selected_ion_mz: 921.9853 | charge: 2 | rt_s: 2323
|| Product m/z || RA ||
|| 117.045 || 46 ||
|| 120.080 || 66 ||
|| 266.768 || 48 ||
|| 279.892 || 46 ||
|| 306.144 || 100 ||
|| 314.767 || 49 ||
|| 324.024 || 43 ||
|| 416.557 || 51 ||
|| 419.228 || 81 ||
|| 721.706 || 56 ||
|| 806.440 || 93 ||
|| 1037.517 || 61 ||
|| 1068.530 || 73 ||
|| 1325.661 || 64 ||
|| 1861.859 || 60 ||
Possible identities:
1) SAFIVEKDFPGFSIGTK (0.90)
Formula: C87H131N19O25 | Calculated monoisotopic mass: 1841.9564 Da | Share of listed intensity explained: 57% | Cleavages seen: 5 of 16 | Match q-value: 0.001 | Protein match: Acyl-CoA dehydrogenase (CPZ25_015210, A0A4P9CAK9) | Species: Eubacterium maltosivorans | Neutral mass: 1841.956 Da | Residues the ladder does not order: S1-F3, E6-K7, D8-F9, P10-K17
Peaks accounted for:
mz,ion
120.080,imm(F)
306.144,b(3)+
419.228,b(4)+
806.440,y(8)+
1037.517,b(9)+
1068.530,y(10)+
1325.661,y(12)+

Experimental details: The sample was prepared from Eubacterium maltosivorans. Eubacterium maltosivorans, a human gut bacterium, was grown on different quaternary amines (carnitine, choline, betaine) and a further condition to identify proteins such as trimethylamine methyltransferases and bacterial microcompartment proteins involved in their degradation. Each condition was done in two biological replicates and analysed by shotgun proteomics. The sample: material: cells; medium: basal medium with 2.5 g/L peptone and 2.5 g/L yeast extract; treatment: carnitine; dose: 20 mM; time: late exponential phase. Cleavage enzyme: trypsin. The instrument was Orbitrap Exploris 480, and the fragmentation method was HCD.